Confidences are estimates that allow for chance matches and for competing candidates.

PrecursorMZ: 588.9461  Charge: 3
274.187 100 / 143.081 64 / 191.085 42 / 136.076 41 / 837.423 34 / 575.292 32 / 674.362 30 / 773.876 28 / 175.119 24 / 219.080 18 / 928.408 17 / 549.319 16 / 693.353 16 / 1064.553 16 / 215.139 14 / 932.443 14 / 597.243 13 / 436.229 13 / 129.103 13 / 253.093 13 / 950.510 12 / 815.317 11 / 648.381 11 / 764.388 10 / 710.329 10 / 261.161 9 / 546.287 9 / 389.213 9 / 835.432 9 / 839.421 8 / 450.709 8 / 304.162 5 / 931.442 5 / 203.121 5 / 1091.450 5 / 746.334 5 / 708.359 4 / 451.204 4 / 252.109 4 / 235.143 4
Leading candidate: SMMVDHNIYVWDVR
Posterior probability: 0.99
Formula: C78H117N21O22S2
Error: +2.3 ppm
Matched intensity: 62%
Backbone bonds with an ion: 10 of 13
From protein: GATOR2 complex protein WDR24 (WDR24, Q96S15)
Location: 271-284
Species: Homo sapiens
Neutral mass: 1763.816 Da
Order not fixed by the main ion series: S1-M2, V4-H6
Marked peaks: 175.119 = y1 | 274.187 = y2 | 389.213 = y3 | 575.292 = y4 | 674.362 = y5 | 837.423 = y6 | 950.510 = y7 | 1064.553 = y8 | 708.359 = y11 2+ | 773.876 = y12 2+ | 219.080 = b2 | 815.317 = b7 | 928.408 = b8 | 191.085 = a2 | 252.109 = internal HN | 253.093 = internal DH | 136.076 = immonium Y

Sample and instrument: The analysed material came from Homo sapiens. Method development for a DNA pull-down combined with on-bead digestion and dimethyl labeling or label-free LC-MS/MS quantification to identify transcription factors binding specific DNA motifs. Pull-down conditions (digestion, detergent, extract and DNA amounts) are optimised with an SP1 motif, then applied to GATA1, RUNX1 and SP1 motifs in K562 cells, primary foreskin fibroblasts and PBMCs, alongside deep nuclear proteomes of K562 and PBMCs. Sample details: material: peripheral blood mononuclear cell nuclear extract; treatment: none (nuclear proteome); extract: nuclear extract, FASP digest; method: label-free, SAX fractionation; fraction: SAX pH 4. Spectra were acquired by HCD fragmentation.